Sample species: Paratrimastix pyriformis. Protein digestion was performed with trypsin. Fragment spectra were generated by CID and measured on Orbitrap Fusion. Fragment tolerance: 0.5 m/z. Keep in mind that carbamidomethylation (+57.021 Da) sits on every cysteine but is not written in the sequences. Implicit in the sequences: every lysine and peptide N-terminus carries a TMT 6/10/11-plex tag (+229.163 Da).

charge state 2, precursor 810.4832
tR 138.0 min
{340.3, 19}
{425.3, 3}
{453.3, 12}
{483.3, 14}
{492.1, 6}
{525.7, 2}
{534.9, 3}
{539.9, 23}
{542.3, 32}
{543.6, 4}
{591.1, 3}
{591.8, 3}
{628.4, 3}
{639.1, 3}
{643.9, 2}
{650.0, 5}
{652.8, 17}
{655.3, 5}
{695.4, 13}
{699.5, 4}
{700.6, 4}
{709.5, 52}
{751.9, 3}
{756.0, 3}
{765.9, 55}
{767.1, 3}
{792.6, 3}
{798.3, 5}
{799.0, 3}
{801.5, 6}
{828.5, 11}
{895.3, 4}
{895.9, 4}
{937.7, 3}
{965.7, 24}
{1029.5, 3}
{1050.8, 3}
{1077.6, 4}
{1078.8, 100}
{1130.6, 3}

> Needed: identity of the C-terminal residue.
That is alanine (A).

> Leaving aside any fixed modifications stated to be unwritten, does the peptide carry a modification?
No modification to report.

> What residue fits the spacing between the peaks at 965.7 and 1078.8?
The match is leucine or isoleucine (L/I): gap 113.1, residue mass 113.1.

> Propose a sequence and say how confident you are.
TIALAEHIPEILA, probability 99%

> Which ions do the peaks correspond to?
1078.8: b(8)
765.9: b(12)(2+)
709.5: b(11)(2+)
542.3: y(5)
965.7: b(7)
539.9: b(8)(2+)
652.8: b(10)(2+)
483.3: b(7)(2+)
828.5: b(6)
801.5: prec-H2O(2+)
699.5: b(5)
937.7: a(7)
792.6: y(7)
628.4: b(4)

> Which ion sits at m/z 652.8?
That's b(10)(2+) at m/z 652.8, in other words the first 10 residues (TIALAEHIPE), charge 2+.

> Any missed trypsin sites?
It has none.